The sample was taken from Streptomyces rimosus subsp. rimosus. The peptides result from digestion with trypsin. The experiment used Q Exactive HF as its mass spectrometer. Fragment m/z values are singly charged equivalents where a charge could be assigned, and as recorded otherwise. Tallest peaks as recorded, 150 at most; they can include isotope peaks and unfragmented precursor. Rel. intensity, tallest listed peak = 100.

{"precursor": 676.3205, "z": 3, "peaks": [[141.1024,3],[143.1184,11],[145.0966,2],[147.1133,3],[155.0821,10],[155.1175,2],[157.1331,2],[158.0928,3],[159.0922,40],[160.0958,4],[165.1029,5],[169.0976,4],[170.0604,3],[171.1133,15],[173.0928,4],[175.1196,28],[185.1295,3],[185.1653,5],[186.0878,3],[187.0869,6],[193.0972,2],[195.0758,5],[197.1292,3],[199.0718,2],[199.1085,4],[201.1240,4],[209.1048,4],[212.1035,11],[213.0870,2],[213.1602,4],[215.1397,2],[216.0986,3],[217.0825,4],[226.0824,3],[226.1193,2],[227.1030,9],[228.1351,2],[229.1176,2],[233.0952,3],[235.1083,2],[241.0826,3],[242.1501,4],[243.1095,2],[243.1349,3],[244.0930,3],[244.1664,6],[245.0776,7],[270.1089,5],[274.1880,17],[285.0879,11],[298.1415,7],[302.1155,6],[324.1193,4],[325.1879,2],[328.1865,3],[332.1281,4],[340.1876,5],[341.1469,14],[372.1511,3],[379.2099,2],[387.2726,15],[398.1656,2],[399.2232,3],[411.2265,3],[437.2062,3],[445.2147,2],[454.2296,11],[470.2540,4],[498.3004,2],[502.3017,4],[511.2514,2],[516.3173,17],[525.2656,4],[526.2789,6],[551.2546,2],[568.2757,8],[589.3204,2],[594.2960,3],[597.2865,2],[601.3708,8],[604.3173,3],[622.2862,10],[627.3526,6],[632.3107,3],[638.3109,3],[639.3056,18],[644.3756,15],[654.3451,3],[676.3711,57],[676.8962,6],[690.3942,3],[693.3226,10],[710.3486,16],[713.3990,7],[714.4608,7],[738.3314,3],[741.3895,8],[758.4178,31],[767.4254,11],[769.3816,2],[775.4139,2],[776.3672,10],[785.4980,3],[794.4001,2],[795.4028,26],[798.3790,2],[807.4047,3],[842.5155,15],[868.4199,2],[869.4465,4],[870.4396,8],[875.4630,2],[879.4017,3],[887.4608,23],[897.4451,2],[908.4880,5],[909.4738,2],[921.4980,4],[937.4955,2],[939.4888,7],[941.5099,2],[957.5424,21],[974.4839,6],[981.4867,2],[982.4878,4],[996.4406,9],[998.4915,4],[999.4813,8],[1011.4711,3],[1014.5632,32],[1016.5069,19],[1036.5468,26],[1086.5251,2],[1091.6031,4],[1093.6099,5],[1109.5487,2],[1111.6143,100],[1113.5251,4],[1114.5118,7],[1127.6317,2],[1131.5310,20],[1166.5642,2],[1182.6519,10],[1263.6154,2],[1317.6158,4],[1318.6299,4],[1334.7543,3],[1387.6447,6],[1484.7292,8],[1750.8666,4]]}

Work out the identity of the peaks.
y1+ +R (175.1196), y2+ +V (274.1880), y3+ +I (387.2726), y4+ +E (516.3173), y5+ +Q (644.3756), y6+ +N (758.4178), y7+ +E (887.4608), y8+ +E (1016.5069), y9+ +D (1131.5310), y10+ +W (1317.6158), y16+++ (638.3109), b2+ +NP (212.1035), b3+ +E (341.1469), b4+ +I (454.2296), b5+ +N (568.2757), b6+ +A (639.3056), b7+ +A (710.3486), y1-NH3+ (158.0928), y4-H2O+ (498.3004), y5-NH3+ (627.3526), y6-NH3+ (741.3895), y7-H2O+ (869.4465), y7-NH3+ (870.4396), y8-H2O+ (998.4915), y8-NH3+ (999.4813), y9-H2O+ (1113.5251), y9-NH3+ (1114.5118), b2-NH3+ (195.0758), b3-NH3+ (324.1193), b4-NH3+ (437.2062), b6-NH3+ (622.2862), b7-NH3+ (693.3226), b8-NH3+ (879.4017), internal IV-CO (185.1653), internal NA (186.0878), internal PE-CO (199.1085), internal IV (213.1602), internal EI-CO (215.1397), internal EN-CO (216.0986), internal DE-CO (217.0825), internal EN-H2O (226.0824), internal PE (227.1030), internal IN (228.1351), internal NQ (243.1095), internal EI (243.1349), internal EN (244.0930), internal DE (245.0776), internal WD (302.1155), internal PEI (340.1876), internal ENQ (372.1511), internal PEINA (525.2656), imm. W (159.0922), imm. W iso1 (160.0958), y10+ iso1 (1318.6299)

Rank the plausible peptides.
NPEINAAWDEENQEIVR (confidence 99%)